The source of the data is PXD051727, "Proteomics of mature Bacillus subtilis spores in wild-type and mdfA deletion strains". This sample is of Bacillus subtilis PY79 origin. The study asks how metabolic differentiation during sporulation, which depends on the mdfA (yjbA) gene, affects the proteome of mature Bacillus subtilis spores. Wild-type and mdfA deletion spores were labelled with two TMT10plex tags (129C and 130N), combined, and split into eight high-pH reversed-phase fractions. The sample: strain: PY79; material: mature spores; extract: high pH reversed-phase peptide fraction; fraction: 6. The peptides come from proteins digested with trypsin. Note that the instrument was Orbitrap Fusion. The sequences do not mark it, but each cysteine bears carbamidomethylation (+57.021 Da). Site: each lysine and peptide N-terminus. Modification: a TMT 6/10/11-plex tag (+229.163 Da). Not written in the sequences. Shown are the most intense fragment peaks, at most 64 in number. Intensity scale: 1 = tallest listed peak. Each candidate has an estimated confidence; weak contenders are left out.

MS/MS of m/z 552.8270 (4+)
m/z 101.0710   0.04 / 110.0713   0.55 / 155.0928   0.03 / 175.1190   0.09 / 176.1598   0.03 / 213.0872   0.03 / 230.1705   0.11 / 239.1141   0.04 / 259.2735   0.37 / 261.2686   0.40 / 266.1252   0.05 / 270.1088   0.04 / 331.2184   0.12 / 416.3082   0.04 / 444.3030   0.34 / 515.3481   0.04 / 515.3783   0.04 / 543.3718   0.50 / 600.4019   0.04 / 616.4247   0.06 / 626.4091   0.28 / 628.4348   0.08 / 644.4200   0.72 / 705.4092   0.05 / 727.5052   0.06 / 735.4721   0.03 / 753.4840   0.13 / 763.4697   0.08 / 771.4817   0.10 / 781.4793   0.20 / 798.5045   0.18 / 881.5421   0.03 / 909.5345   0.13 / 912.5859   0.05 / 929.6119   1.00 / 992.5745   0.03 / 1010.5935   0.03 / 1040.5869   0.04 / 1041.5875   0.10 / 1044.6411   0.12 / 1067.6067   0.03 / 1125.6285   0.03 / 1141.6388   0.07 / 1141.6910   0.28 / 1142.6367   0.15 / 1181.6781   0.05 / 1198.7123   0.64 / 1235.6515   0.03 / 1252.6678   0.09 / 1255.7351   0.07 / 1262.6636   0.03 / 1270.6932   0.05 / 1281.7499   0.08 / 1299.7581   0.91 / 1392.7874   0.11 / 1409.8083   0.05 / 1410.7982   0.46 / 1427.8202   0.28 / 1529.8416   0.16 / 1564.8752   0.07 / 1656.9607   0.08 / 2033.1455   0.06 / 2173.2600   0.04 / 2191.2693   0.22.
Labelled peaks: immonium Q (101.0710), immonium H (110.0713), y1 (175.1190), internal PD (213.0872), tag ion (230.1705), internal TH (239.1141), internal HQ (266.1252), internal GPD (270.1088), b1 (331.2184), a2 (416.3082), b2 (444.3030), y2-NH3 (515.3481), a3 (515.3783), b3 (543.3718), a4 (616.4247), b4-H2O (626.4091), y3-NH3 (628.4348), b4 (644.4200), y11-H2O^2 (705.4092), y4-NH3 (727.5052), a5 (753.4840), b5-H2O (763.4697), b5 (781.4793), a6 (881.5421), b6 (909.5345), y6-NH3 (912.5859), y6 (929.6119), b7-H2O (992.5745), b7 (1010.5935), y7 (1044.6411), b8 (1067.6067), y8 (1141.6910), y9-NH3 (1181.6781), y9 (1198.7123), b10-NH3 (1262.6636), y10-H2O (1281.7499), y10 (1299.7581), y11-H2O (1409.8083), y11-NH3 (1410.7982), y11 (1427.8202), y12 (1564.8752)
Match: TLVTHQTGPDGQVIKR
Confidence: confident, 99%
Elemental formula: C91[13C]8H168N26[15N]2O28; Monoisotopic mass: 2207.2792 Da; Precursor mass error: -0.1 ppm; Bonds covered: 11 of 15; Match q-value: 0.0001; Protein: Succinate--CoA ligase [ADP-forming] subunit beta (sucC, P80886); Position in protein: 80-95; Organism: Bacillus subtilis; Precursor neutral mass: 2207.279 Da